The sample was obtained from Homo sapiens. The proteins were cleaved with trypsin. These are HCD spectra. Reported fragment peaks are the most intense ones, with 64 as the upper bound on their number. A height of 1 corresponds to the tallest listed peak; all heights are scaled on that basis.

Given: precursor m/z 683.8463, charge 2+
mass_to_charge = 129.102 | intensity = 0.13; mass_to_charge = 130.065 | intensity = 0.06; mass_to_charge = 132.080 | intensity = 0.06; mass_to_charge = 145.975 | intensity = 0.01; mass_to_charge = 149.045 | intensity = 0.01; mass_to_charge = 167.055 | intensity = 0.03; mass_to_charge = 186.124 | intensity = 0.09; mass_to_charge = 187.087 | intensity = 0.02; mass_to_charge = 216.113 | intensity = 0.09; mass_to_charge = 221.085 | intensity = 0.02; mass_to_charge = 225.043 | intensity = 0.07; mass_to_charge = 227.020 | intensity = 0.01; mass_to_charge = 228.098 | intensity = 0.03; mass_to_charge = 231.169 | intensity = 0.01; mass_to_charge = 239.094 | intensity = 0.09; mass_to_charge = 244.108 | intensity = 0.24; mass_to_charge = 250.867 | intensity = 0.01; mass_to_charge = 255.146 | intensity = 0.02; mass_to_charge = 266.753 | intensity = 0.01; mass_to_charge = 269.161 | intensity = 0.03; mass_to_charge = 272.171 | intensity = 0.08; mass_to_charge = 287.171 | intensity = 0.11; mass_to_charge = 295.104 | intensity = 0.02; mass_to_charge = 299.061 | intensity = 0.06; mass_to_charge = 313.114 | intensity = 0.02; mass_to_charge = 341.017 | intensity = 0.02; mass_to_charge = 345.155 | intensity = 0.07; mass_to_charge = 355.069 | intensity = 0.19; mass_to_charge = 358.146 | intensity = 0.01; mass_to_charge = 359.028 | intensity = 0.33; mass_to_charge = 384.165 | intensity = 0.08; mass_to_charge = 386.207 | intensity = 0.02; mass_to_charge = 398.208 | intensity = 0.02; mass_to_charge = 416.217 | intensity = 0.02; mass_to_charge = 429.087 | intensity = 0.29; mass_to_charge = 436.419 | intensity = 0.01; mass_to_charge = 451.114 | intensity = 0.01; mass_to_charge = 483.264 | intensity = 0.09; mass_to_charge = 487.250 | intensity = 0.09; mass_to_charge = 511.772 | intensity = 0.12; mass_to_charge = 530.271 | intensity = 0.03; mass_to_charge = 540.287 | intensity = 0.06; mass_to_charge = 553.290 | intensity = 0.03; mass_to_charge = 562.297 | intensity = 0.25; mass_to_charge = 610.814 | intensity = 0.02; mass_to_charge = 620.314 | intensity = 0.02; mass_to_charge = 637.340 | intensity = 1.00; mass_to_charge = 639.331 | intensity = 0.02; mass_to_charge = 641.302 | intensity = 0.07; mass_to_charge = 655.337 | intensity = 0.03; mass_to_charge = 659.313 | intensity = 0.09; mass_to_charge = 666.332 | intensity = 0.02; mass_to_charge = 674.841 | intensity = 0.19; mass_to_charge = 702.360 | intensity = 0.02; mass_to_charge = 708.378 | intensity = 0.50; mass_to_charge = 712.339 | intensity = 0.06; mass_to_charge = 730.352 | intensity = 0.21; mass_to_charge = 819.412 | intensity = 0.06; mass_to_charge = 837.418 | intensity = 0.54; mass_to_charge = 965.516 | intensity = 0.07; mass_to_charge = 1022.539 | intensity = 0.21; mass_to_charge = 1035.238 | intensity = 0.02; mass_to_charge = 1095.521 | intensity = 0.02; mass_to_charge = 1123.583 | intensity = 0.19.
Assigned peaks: 272.17 = y2 +PR; 483.26 = y4 +PN; 540.29 = y5 +G; 637.34 = y6 +P; 708.38 = y7 +A; 837.42 = y8 +E; 965.52 = y9 +K; 1022.54 = y10 +G; 511.77 = y10^2; 1123.58 = y11 +T; 562.30 = y11^2; 655.34 = y12^2 +W; 244.11 = b2 +GW; 345.16 = b3 +T; 530.27 = b5 +GK; 659.31 = b6 +E; 730.35 = b7 +A; 1095.52 = b11; 255.15 = y2-NH3; 620.31 = y6-NH3; 819.41 = y8-H2O; 553.29 = y11-H2O^2; 384.17 = b4-H2O; 641.30 = b6-H2O; 712.34 = b7-H2O; 216.11 = a2; 702.36 = a7; 674.84 = parent-H2O^2; 186.12 = internal-GK; 269.16 = internal-TGK-H2O; 287.17 = internal-TGK; 416.22 = internal-TGKE
Ranking: {"GWTGKEAPGPNPR": "99%"}
Modifications: none
Formula: C60H91N19O18
Calculated mass: 1365.6789 Da
Mass error: -0.7 ppm